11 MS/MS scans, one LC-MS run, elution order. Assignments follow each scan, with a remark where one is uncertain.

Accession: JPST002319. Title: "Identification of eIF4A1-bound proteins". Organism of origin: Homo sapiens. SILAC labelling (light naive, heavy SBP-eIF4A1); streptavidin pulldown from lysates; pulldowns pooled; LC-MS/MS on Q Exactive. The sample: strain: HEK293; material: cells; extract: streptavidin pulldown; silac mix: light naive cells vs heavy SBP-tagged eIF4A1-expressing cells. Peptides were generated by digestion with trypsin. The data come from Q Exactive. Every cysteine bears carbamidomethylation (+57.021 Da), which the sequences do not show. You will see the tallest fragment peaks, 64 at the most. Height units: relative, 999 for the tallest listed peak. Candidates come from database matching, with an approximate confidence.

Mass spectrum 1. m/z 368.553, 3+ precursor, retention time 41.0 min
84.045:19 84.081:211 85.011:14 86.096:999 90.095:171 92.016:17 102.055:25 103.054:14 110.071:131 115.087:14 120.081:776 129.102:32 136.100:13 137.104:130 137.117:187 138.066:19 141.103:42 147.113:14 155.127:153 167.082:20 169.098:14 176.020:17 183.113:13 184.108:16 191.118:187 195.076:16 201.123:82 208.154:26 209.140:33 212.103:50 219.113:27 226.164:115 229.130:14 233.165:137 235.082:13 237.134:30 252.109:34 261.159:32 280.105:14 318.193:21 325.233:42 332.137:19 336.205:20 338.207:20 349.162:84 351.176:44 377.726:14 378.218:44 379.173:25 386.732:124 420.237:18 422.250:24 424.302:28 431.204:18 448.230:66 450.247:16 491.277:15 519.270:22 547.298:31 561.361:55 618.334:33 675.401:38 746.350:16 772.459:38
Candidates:
1. IFAPNHVVAK(+8.01) | 99%
Mods: a heavy SILAC label on K10; Share of listed intensity explained: 78%; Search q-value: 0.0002; Source protein: Large ribosomal subunit protein eL20 (RPL18A, Q02543); Residues whose order the peaks leave open: I1-F2
Fragment assignments:
84.045 19 none
84.081 211 none
85.011 14 none
86.096 999 imm. L/I
90.095 171 none
92.016 17 none
102.055 25 none
103.054 14 none
110.071 131 imm. H
115.087 14 none
120.081 776 imm. F
129.102 32 none
136.100 13 none
137.104 130 none
137.117 187 y1-18
138.066 19 none
141.103 42 int. AP-28
147.113 14 none
155.127 153 y1
167.082 20 none
169.098 14 int. AP
176.020 17 none
183.113 13 none
184.108 16 int. PN-28
191.118 187 int. FA-28
195.076 16 none
201.123 82 none
208.154 26 y2-18
209.140 33 y2-17
212.103 50 int. PN
219.113 27 int. FA
226.164 115 y2
229.130 14 none
233.165 137 a2
235.082 13 none
237.134 30 int. HV
252.109 34 int. NH
261.159 32 b2
280.105 14 none
318.193 21 none
325.233 42 y3
332.137 19 none
336.205 20 int. HVV
338.207 20 y6^2
349.162 84 int. PNH
351.176 44 int. NHV
377.726 14 none
378.218 44 y7-17^2
379.173 25 none
386.732 124 y7^2
420.237 18 none
422.250 24 y8^2
424.302 28 y4
431.204 18 none
448.230 66 int. PNHV
450.247 16 int. NHVV
491.277 15 none
519.270 22 none
547.298 31 int. PNHVV
561.361 55 y5
618.334 33 int. PNHVVA
675.401 38 y6
746.350 16 none
772.459 38 y7

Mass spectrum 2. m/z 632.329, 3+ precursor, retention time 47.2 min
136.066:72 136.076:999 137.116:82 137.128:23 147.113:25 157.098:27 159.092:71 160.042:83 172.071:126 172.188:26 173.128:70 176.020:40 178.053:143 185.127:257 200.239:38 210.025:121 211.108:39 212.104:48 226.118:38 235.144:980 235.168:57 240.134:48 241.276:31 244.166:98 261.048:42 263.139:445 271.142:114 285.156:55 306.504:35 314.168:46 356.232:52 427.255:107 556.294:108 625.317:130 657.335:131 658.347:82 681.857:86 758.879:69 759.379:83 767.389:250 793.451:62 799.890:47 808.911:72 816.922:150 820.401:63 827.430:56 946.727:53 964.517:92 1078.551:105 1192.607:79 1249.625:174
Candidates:
1. VYVGNLGNNGNK(+8.01)TELER(+10.01) | 99%
Mods: a heavy SILAC label on K12 and a heavy SILAC label on R17; Share of listed intensity explained: 74%; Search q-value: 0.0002; Source protein: Serine/arginine-rich splicing factor 3 (SRSF3, P84103); Residues whose order the peaks leave open: V1-Y2, G4-N5, G10-N11
Fragment assignments:
136.066 72 none
136.076 999 imm. Y
137.116 82 none
137.128 23 none
147.113 25 none
157.098 27 int. VG
159.092 71 none
160.042 83 none
172.071 126 int. GN
172.188 26 none
173.128 70 none
176.020 40 none
178.053 143 none
185.127 257 y1
200.239 38 none
210.025 121 none
211.108 39 none
212.104 48 none
226.118 38 none
235.144 980 a2
235.168 57 none
240.134 48 none
241.276 31 none
244.166 98 none
261.048 42 none
263.139 445 b2
271.142 114 int. VGN
285.156 55 int. GNL
306.504 35 none
314.168 46 y2
356.232 52 none
427.255 107 y3
556.294 108 y4
625.317 130 y11^2
657.335 131 y5
658.347 82 none
681.857 86 y12^2
758.879 69 y14-17^2
759.379 83 y14-17^2 13C
767.389 250 y14^2
793.451 62 y6
799.890 47 none
808.911 72 none
816.922 150 y15^2
820.401 63 none
827.430 56 none
946.727 53 none
964.517 92 y8
1078.551 105 y9
1192.607 79 y10
1249.625 174 y11

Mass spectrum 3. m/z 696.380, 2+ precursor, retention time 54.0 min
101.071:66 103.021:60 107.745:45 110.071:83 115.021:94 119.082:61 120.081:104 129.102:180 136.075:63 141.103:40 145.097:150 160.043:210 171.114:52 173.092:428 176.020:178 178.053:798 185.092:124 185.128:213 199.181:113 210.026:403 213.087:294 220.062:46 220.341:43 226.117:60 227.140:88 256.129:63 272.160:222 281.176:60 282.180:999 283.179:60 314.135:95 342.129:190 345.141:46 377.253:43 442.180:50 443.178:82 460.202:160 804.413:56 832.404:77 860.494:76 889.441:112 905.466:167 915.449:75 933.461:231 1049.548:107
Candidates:
1. TAVAPSAVNLADPR(+10.01) | 50%
Fragment assignments:
101.071 66 none
103.021 60 none
107.745 45 none
110.071 83 none
115.021 94 none
119.082 61 none
120.081 104 none
129.102 180 none
136.075 63 none
141.103 40 none
145.097 150 a2
160.043 210 none
171.114 52 none
173.092 428 b2
176.020 178 none
178.053 798 none
185.092 124 none
185.128 213 y1
199.181 113 none
210.026 403 none
213.087 294 none
220.062 46 none
220.341 43 none
226.117 60 none
227.140 88 none
256.129 63 int. APS
272.160 222 b3
281.176 60 none
282.180 999 y2
283.179 60 none
314.135 95 none
342.129 190 none
345.141 46 none
377.253 43 none
442.180 50 none
443.178 82 none
460.202 160 none
804.413 56 none
832.404 77 none
860.494 76 none
889.441 112 none
905.466 167 none
915.449 75 none
933.461 231 none
1049.548 107 y10

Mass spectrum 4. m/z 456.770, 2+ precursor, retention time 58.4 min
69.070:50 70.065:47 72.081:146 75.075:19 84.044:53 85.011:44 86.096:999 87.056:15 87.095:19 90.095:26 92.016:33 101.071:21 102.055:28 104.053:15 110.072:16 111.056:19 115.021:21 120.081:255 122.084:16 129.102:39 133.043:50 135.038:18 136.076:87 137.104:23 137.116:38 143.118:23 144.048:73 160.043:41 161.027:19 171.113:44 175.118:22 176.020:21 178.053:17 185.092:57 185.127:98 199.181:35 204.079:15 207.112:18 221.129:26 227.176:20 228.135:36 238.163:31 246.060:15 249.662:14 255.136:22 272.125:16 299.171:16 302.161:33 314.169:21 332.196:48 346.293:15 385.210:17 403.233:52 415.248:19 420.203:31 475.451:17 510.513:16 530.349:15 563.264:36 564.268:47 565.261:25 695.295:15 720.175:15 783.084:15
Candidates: unidentified

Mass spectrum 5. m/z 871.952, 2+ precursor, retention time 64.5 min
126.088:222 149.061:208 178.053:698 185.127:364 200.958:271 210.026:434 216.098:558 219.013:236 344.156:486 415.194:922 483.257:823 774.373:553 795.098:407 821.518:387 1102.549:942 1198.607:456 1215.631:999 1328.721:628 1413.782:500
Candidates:
1. TNQAILSQLYQSPNR(+10.01) | 90%
Mods: a heavy SILAC label on R15; Share of listed intensity explained: 67%; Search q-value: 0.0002; Source protein: ELAV-like protein 2 (ELAVL2, Q12926); Residues whose order the peaks leave open: T1-N2, S7-L9, Y10-Q11, S12-N14
Fragment assignments:
126.088 222 none
149.061 208 none
178.053 698 none
185.127 364 y1
200.958 271 none
210.026 434 none
216.098 558 b2
219.013 236 none
344.156 486 b3
415.194 922 b4
483.257 823 y4
774.373 553 y6
795.098 407 none
821.518 387 none
1102.549 942 y9
1198.607 456 y10-17
1215.631 999 y10
1328.721 628 y11
1413.782 500 none

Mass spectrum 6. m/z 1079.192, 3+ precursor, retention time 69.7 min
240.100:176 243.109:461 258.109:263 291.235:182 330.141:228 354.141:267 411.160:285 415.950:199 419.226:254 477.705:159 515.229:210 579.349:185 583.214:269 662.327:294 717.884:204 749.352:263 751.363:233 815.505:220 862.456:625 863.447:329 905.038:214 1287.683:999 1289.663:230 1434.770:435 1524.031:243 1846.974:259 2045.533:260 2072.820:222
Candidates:
1. QGGQGDGIQVNSQFQQEFPSLQAAGDQEK(+8.01)K(+8.01) | 60%
Fragment assignments:
240.100 176 int. QE-18
243.109 461 b3
258.109 263 int. QE
291.235 182 y2
330.141 228 int. NSQ
354.141 267 b4-17
411.160 285 b5-17
415.950 199 none
419.226 254 none
477.705 159 none
515.229 210 none
579.349 185 none
583.214 269 b7-17
662.327 294 none
717.884 204 y13^2
749.352 263 none
751.363 233 none
815.505 220 none
862.456 625 y8
863.447 329 none
905.038 214 none
1287.683 999 y12
1289.663 230 none
1434.770 435 y13
1524.031 243 none
1846.974 259 none
2045.533 260 none
2072.820 222 none

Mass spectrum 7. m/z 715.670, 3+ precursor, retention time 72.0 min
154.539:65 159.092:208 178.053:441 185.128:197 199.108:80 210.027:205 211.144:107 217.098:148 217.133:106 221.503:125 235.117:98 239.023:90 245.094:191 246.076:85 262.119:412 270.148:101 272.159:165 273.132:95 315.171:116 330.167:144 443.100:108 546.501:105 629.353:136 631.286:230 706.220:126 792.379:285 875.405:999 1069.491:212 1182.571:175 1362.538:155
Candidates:
1. FNNWGGSLSLGHPFGATGCR(+10.01) | 90%
Mods: a heavy SILAC label on R20; Share of listed intensity explained: 53%; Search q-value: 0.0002; Source protein: Trifunctional enzyme subunit beta, mitochondrial (HADHB, P55084); Residues whose order the peaks leave open: F1-N2, N3-W4, G5-S9, G11-H12, P13-F14, G15-C19
Fragment assignments:
154.539 65 none
159.092 208 imm. W
178.053 441 none
185.128 197 y1
199.108 80 none
210.027 205 none
211.144 107 none
217.098 148 none
217.133 106 none
221.503 125 none
235.117 98 int. HP
239.023 90 none
245.094 191 b2-17
246.076 85 none
262.119 412 b2
270.148 101 none
272.159 165 none
273.132 95 none
315.171 116 none
330.167 144 none
443.100 108 none
546.501 105 none
629.353 136 none
631.286 230 y6
706.220 126 none
792.379 285 y16^2
875.405 999 y8
1069.491 212 y10
1182.571 175 y11
1362.538 155 none

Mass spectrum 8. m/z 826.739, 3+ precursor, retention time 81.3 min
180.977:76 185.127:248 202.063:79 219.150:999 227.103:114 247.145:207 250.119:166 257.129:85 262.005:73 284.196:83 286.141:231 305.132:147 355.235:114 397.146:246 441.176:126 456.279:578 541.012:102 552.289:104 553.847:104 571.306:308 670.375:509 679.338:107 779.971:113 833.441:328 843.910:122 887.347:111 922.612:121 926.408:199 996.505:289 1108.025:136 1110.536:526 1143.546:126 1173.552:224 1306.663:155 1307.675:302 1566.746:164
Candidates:
1. FVDGLMIHSGDPVNYYVDTAVR(+10.01) | 99%
Mods: a heavy SILAC label on R22; Share of listed intensity explained: 66%; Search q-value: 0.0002; Source protein: Small ribosomal subunit protein uS3 (RPS3, P23396); Residues whose order the peaks leave open: F1-V2, D3-D11, P12-V13
Fragment assignments:
180.977 76 none
185.127 248 y1
202.063 79 none
219.150 999 a2
227.103 114 none
247.145 207 b2
250.119 166 none
257.129 85 none
262.005 73 none
284.196 83 y2
286.141 231 int. DGL
305.132 147 none
355.235 114 y3
397.146 246 int. HSGD
441.176 126 int. NYY
456.279 578 y4
541.012 102 none
552.289 104 none
553.847 104 none
571.306 308 y5
670.375 509 y6
679.338 107 none
779.971 113 none
833.441 328 y7
843.910 122 none
887.347 111 none
922.612 121 none
926.408 199 none
996.505 289 y8
1108.025 136 y20-17^2
1110.536 526 y9
1143.546 126 none
1173.552 224 none
1306.663 155 y11
1307.675 302 none
1566.746 164 none

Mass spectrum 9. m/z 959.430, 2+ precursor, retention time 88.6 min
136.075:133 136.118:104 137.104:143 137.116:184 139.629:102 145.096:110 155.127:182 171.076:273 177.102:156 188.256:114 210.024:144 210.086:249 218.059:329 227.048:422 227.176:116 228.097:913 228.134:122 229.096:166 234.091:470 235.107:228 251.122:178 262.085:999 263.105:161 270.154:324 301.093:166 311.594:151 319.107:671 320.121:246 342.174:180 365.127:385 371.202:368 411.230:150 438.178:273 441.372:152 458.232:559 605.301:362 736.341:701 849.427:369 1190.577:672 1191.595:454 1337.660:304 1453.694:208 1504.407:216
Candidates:
1. TCGFDFGGNIIMFSTDK(+8.01) | 99%
Mods: a heavy SILAC label on K17; Share of listed intensity explained: 56%; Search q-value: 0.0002; Source protein: Eukaryotic translation initiation factor 3 subunit I (EIF3I, Q13347); Residues whose order the peaks leave open: T1-C2, F4-D5, F6-I10
Fragment assignments:
136.075 133 none
136.118 104 none
137.104 143 none
137.116 184 y1-18
139.629 102 none
145.096 110 none
155.127 182 y1
171.076 273 none
177.102 156 none
188.256 114 none
210.024 144 none
210.086 249 none
218.059 329 int. CG
227.048 422 none
227.176 116 int. II
228.097 913 none
228.134 122 int. NI
229.096 166 none
234.091 470 a2
235.107 228 int. FS
251.122 178 none
262.085 999 b2
263.105 161 none
270.154 324 y2
301.093 166 b3-18
311.594 151 none
319.107 671 b3
320.121 246 int. GFD
342.174 180 int. GGNI
365.127 385 int. CGF
371.202 368 y3
411.230 150 none
438.178 273 none
441.372 152 none
458.232 559 y4
605.301 362 y5
736.341 701 y6
849.427 369 y7
1190.577 672 none
1191.595 454 none
1337.660 304 y12
1453.694 208 none
1504.407 216 none

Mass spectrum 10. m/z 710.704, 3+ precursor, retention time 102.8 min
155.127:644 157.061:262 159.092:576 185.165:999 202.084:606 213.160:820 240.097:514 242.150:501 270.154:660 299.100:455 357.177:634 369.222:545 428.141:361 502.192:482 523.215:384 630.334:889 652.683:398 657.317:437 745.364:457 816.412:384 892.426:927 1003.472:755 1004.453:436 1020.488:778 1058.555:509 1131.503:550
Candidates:
1. SNNEIVLVLQQFDFNVDK(+8.01) | 99%
Mods: a heavy SILAC label on K18; Share of listed intensity explained: 70%; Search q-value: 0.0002; Source protein: SPATS2-like protein (SPATS2L, Q9NUQ6); Residues whose order the peaks leave open: S1-N2, N3-V6, L7-Q10, F14-N15
Fragment assignments:
155.127 644 y1
157.061 262 none
159.092 576 none
185.165 999 int. IV-28
202.084 606 b2
213.160 820 int. IV
240.097 514 none
242.150 501 int. LQ
270.154 660 y2
299.100 455 b3-17
357.177 634 int. NEI
369.222 545 y3
428.141 361 b4-17
502.192 482 none
523.215 384 none
630.334 889 y5
652.683 398 none
657.317 437 b6
745.364 457 y6
816.412 384 none
892.426 927 y7
1003.472 755 y8-17
1004.453 436 none
1020.488 778 y8
1058.555 509 none
1131.503 550 none

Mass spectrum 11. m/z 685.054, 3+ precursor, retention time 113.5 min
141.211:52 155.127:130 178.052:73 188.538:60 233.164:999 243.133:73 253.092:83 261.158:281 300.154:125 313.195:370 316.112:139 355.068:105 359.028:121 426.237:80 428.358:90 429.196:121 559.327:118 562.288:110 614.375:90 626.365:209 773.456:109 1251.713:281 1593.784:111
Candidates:
1. FLEGELIHDLLTIFVSAK(+8.01) | 90%
Mods: a heavy SILAC label on K18; Share of listed intensity explained: 77%; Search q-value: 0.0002; Source protein: Eukaryotic translation initiation factor 3 subunit M (EIF3M, Q7L2H7); Residues whose order the peaks leave open: F1-L2, E3-I7, H8-L11, T12-I13, F14-V15, S16-A17
Fragment assignments:
141.211 52 none
155.127 130 y1
178.052 73 none
188.538 60 none
233.164 999 a2
243.133 73 int. LE
253.092 83 int. HD
261.158 281 b2
300.154 125 int. LEG
313.195 370 y3
316.112 139 int. EGE
355.068 105 none
359.028 121 none
426.237 80 none
428.358 90 none
429.196 121 int. LEGE
559.327 118 y5
562.288 110 none
614.375 90 none
626.365 209 y11^2
773.456 109 y7
1251.713 281 y11
1593.784 111 none